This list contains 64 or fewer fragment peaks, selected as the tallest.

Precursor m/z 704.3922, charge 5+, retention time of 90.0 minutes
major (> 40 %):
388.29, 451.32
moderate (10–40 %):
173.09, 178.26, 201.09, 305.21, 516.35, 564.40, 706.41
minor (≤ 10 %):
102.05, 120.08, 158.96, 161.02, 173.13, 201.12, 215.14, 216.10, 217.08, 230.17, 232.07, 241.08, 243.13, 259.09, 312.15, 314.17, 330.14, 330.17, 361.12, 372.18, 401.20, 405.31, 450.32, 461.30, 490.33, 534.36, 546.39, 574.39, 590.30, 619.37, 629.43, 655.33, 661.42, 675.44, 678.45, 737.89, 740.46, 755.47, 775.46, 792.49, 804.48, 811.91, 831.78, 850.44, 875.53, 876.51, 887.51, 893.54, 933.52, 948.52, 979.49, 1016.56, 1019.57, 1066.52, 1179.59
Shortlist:
* AELSEGK[TMTpro]C[Carbamidomethyl]AELEEELK[TMTpro]TVTNNLK[TMTpro] - fairly confident, 90%
Modified residues: a TMTpro tag on K7, carbamidomethylation on C8, a TMTpro tag on K16 and a TMTpro tag on K23; Chemical formula: C133[13C]21H260N32[15N]6O51S; Mass error: +2.2 ppm; Explained intensity: 69%; Bonds covered: 10 of 22; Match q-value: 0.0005; Taxon: Mus musculus
Matched peaks: 451.32 -> y1, 305.21 -> whole tag, 201.09 -> b2, 564.40 -> y2, 173.09 -> a2, 706.41 -> internal-SEGK[TMTpro], 516.35 -> internal-K[TMTpro]T-H2O, 876.51 -> y5-NH3, 361.12 -> internal-C[Carbamidomethyl]AE, 314.17 -> b3, 490.33 -> internal-GK[TMTpro], 243.13 -> internal-EL, 215.14 -> internal-EL-CO, 1179.59 -> b8, 259.09 -> internal-EE, 619.37 -> internal-EGK[TMTpro], 893.54 -> y5, 792.49 -> y4, 678.45 -> y3, 661.42 -> y3-NH3, 102.05 -> immonium E, 173.13 -> internal-LS-CO, 201.12 -> internal-LS, 546.39 -> y2-H2O, 804.48 -> internal-EELK[TMTpro], 216.10 -> internal-TN, 312.15 -> internal-ELS-H2O, 534.36 -> internal-K[TMTpro]T, 775.46 -> y4-NH3, 232.07 -> internal-C[Carbamidomethyl]A, 675.44 -> internal-ELK[TMTpro], 590.30 -> b8²⁺, 401.20 -> b4, 1019.57 -> b7, 372.18 -> internal-ELE, 241.08 -> internal-EE-H2O, 330.14 -> internal-TNN, 875.53 -> y5-H2O, 217.08 -> internal-SE, 330.17 -> internal-ELS

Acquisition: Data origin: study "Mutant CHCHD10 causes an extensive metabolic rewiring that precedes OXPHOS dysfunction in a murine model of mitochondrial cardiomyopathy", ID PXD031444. The sample originates from Mus musculus. Sample conditions: material: heart. The digesting enzyme was trypsin. Acquisition: HCD on Orbitrap Fusion Lumos.